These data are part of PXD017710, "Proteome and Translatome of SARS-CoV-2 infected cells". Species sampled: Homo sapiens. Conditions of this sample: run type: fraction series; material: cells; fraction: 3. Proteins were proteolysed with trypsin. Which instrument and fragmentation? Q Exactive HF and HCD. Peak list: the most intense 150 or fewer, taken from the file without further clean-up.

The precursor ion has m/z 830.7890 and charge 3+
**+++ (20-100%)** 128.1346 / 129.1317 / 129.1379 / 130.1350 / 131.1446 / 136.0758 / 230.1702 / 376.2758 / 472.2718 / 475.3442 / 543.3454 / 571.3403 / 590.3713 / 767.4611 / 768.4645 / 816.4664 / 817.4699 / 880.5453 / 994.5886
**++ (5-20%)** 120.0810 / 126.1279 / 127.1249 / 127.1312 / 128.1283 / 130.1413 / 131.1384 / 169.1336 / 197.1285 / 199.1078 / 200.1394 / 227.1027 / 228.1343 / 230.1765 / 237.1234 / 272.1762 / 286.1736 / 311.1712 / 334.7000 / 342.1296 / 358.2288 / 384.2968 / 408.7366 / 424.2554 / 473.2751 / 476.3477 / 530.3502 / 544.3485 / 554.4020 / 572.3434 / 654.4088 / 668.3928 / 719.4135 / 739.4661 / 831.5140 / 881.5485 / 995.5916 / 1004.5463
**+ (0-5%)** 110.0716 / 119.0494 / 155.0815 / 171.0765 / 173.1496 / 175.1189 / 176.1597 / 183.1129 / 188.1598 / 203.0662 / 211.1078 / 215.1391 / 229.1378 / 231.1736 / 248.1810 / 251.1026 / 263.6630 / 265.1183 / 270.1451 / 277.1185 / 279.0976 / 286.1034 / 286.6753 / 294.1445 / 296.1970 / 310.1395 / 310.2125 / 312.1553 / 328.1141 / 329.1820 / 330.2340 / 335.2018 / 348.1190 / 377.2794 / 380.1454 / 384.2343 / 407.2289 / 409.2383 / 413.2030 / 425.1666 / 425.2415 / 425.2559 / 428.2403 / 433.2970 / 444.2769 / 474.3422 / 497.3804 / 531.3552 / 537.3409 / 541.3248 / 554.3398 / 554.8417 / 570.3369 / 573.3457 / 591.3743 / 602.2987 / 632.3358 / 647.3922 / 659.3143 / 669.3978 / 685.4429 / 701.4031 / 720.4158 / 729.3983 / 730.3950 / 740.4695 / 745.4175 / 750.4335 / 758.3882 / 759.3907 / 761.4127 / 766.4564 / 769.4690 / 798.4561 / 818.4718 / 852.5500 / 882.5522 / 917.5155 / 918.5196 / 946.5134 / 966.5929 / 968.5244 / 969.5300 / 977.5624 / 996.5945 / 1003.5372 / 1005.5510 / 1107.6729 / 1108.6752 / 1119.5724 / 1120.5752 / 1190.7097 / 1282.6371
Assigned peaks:
| m/z | ion |
|---|---|
| 376.2758 | y1 |
| 475.3442 | y2 |
| 590.3713 | y3 |
| 719.4135 | y4 |
| 816.4664 | y5 |
| 408.7366 | y5²⁺ |
| 917.5155 | y6 |
| 1004.5463 | y7 |
| 1119.5724 | y8 |
| 1282.6371 | y9 |
| 358.2288 | b1 |
| 472.2718 | b2 |
| 571.3403 | b3 |
| 668.3928 | b4 |
| 767.4611 | b5 |
| 880.5453 | b6 |
| 994.5886 | b7 |
| 1107.6729 | b8 |
| 701.4031 | y4-H2O |
| 798.4561 | y5-H2O |
| 750.4335 | b5-NH3 |
| 977.5624 | b7-NH3 |
| 1190.7097 | b9-H2O |
| 330.2340 | a1 |
| 444.2769 | a2 |
| 543.3454 | a3 |
| 739.4661 | a5 |
| 852.5500 | a6 |
| 966.5929 | a7 |
| 169.1336 | internal VP-CO |
| 197.1285 | internal VP |
| 199.1078 | internal TP |
| 200.1394 | internal IN-CO |
| 203.0662 | internal DS |
| 215.1391 | internal IT |
| 227.1027 | internal PE |
| 228.1343 | internal IN |
| 237.1234 | internal TY-CO |
| 251.1026 | internal YD-CO |
| 265.1183 | internal TY |
| 279.0976 | internal YD |
| 296.1970 | internal VPV |
| 310.2125 | internal PVI |
| 311.1712 | internal NVP |
| 329.1820 | internal NIT |
| 342.1296 | internal PED |
| 380.1454 | internal TYD |
| 424.2554 | internal PVIN |
| 537.3409 | internal PVINI |
| 136.0758 | imm. Y |
| 230.1702 | cleaved tag |
| 126.1279 | tag reporter |
| 127.1249 | tag reporter |
| 127.1312 | tag reporter |
| 128.1283 | tag reporter |
| 128.1346 | tag reporter |
| 129.1317 | tag reporter |
| 129.1379 | tag reporter |
| 130.1350 | tag reporter |
| 130.1413 | tag reporter |
| 131.1384 | tag reporter |
| 131.1446 | tag reporter |
| 229.1378 | internal IN 13C |
| 231.1736 | cleaved tag 13C |
| 377.2794 | y1 13C |
| 409.2383 | y5²⁺ 13C |
| 425.2559 | internal PVIN 13C |
| 473.2751 | b2 13C |
| 476.3477 | y2 13C |
| 544.3485 | a3 13C |
| 572.3434 | b3 13C |
| 573.3457 | b3 13C2 |
| 591.3743 | y3 13C |
| 669.3978 | b4 13C |
| 720.4158 | y4 13C |
| 740.4695 | a5 13C |
| 768.4645 | b5 13C |
| 769.4690 | b5 13C2 |
| 817.4699 | y5 13C |
| 818.4718 | y5 13C2 |
| 881.5485 | b6 13C |
| 882.5522 | b6 13C2 |
| 918.5196 | y6 13C |
| 995.5916 | b7 13C |
| 996.5945 | b7 13C2 |
| 1005.5510 | y7 13C |
| 1108.6752 | b8 13C |
| 1120.5752 | y8 13C |
Possible identities:
#1 [TMT6plex]-QNVPVINITYDSTPEDVK[TMT6plex] - confident
Modifications: a TMT 6/10/11-plex tag on the N-terminus and a TMT 6/10/11-plex tag on K18
Chemical formula: C105[13C]8H182N24[15N]2O36
Theoretical neutral mass: 2489.3419 Da
Matched intensity: 85%
Cleavages seen: 17 of 17
Species: Homo sapiens
Stretches of unproven order: none